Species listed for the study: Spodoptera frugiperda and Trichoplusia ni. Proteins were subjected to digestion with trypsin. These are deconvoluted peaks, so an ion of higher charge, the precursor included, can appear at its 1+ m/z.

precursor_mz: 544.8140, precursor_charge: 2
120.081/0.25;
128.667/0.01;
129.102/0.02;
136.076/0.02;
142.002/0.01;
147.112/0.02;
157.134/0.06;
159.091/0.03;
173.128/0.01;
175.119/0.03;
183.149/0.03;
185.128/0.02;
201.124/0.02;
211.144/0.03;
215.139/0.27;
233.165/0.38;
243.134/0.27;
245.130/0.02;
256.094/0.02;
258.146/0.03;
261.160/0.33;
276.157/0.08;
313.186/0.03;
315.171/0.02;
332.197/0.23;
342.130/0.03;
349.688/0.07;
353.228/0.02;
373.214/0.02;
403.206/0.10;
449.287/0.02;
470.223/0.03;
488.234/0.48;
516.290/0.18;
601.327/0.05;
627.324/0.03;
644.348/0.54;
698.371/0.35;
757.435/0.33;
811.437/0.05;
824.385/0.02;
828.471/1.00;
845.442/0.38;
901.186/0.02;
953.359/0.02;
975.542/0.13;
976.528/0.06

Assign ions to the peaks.
- y(1), 175.119
- y(3), 403.206
- y(4), 516.290
- y(5), 644.348
- y(6), 757.435
- y(7), 828.471
- y(8), 975.542
- b(2), 261.160
- b(3), 332.197
- y(5)-NH3, 627.324
- y(7)-NH3, 811.437
- a(2), 233.165
- internal-AI-CO, 157.134
- internal-AI, 185.128
- internal-AIQ, 313.186
- imm. F, 120.081

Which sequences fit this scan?
1. LFAIQLNNR, probability 99%

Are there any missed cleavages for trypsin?
None were missed.

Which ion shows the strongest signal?
m/z 828.471: y(7), the last 7 residues (AIQLNNR), charge 1+.

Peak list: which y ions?
y1, y3, y4, y5, y6, y7 and y8.

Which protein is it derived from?
Eukaryotic translation initiation factor 2A (LOC113492764, A0A7E5VD70, Trichoplusia ni), residues 136 to 144.